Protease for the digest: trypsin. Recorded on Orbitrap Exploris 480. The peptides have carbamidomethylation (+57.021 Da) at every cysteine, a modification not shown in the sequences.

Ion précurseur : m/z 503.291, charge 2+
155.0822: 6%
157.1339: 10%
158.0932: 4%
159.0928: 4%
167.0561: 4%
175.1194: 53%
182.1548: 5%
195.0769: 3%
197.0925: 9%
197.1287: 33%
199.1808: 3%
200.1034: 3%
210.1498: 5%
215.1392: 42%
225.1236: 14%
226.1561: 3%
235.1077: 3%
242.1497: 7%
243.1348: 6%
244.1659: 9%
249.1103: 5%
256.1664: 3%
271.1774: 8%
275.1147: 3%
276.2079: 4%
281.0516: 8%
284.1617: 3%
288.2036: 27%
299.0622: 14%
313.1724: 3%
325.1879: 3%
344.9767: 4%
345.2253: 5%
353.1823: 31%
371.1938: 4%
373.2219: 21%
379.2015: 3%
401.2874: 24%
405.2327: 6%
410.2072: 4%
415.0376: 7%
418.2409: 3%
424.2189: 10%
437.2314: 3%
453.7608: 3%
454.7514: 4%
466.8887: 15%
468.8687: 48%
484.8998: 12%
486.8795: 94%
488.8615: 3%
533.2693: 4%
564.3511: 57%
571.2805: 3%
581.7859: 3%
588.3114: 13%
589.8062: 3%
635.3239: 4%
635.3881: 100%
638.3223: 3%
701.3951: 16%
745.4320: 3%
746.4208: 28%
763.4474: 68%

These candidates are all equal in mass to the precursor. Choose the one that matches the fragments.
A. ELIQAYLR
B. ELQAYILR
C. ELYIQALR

B, sequence ELQAYILR.

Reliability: high, 99%
Peak labels:
158.0932 → y1-NH3
175.1194 → y1
200.1034 → int QA
215.1392 → a2
225.1236 → b2-H2O
235.1077 → int AY
242.1497 → int LQ
243.1348 → b2
271.1774 → y2-NH3
288.2036 → y2
353.1823 → b3-H2O
371.1938 → b3
401.2874 → y3
424.2189 → b4-H2O
564.3511 → y4
635.3881 → y5
746.4208 → y6-NH3
763.4474 → y6